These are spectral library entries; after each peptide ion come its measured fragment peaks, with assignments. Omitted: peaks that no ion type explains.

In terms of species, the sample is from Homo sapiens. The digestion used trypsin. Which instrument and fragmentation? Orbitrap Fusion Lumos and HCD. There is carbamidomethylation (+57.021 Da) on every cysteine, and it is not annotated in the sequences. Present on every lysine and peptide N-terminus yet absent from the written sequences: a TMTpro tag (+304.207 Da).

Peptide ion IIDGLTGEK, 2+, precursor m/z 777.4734
286.1389 5 int(IDG)
305.2136 40 cleaved tag
390.3026 35 a1
418.2974 100 b1
451.3190 63 y1
531.3812 32 b2
580.3607 10 y2
637.3829 43 y3
646.4083 84 b3
703.4294 24 b4
738.4304 44 y4
768.4664 26 precursor-H2O^2+
788.5190 14 a5
816.5133 32 b5
851.5096 8 y5
899.5486 7 b6-H2O
908.5355 92 y6
917.5618 27 b6
974.5797 6 b7
1023.5615 44 y7
1075.6259 5 a8
1103.6244 34 b8
1118.6351 5 y8-H2O
1136.6454 65 y8
Chance of being right: 0.99

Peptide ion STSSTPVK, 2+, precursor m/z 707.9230
305.2137 16 cleaved tag
392.2454 20 b1
451.3189 67 y1
465.2983 5 a2
493.2927 14 b2
550.3873 5 y2
580.3253 19 b3
647.4399 100 y3
649.3449 7 b4-H2O
667.3566 25 b4
698.9158 25 precursor-H2O^2+
740.4083 15 a5
748.4879 19 y4
750.3939 21 b5-H2O
768.4043 75 b5
835.5182 15 y5
922.5508 17 y6
936.5327 8 a7
964.5250 29 b7
1023.5974 18 y7
Chance of being right: 0.99

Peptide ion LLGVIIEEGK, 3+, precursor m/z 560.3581
199.1800 5 int(II-CO)
215.1387 7 int(IE-CO)
226.1630 4 y1^2+
227.1750 3 int(II)
231.0968 2 int(EE-CO)
241.0813 7 int(EE-H2O)
243.1334 13 int(IE)
254.6736 7 y2^2+
259.0919 5 int(EE)
305.2140 10 cleaved tag
310.1902 3 y3-H2O^2+
390.3027 3 a1
418.2980 14 b1
451.3195 24 y1
508.3409 62 y2
531.3820 7 b2
588.4035 29 b3
619.3729 6 y3-H2O
637.3833 43 y3
659.4772 7 a4
687.4716 100 b4
748.4155 7 y4-H2O
766.4253 35 y4
772.5605 4 a5
800.5553 87 b5
879.5099 9 y5
913.6391 9 b6
1042.6813 4 b7
Chance of being right: 0.99

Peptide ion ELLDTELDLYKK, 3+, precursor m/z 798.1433
136.0753 26 immonium Y
305.2137 28 cleaved tag
434.2563 47 b1
442.3140 10 y2^2+
451.3192 100 y1
523.8453 10 y3^2+
547.3405 33 b2
580.3878 43 y4^2+
637.9003 11 y5^2+
660.4246 32 b3
775.4508 61 b4
792.1381 11 precursor-H2O^3+
809.4880 30 y8^2+
876.4974 16 b5
883.6212 21 y2
971.5540 18 b11^2+
980.0826 12 y11^2+
1005.5412 31 b6
1046.6832 24 y3
1159.7683 13 y4
1233.6514 60 b8
1274.7944 13 y5
1346.7332 15 b9
1509.7982 12 b10
Chance of being right: 0.99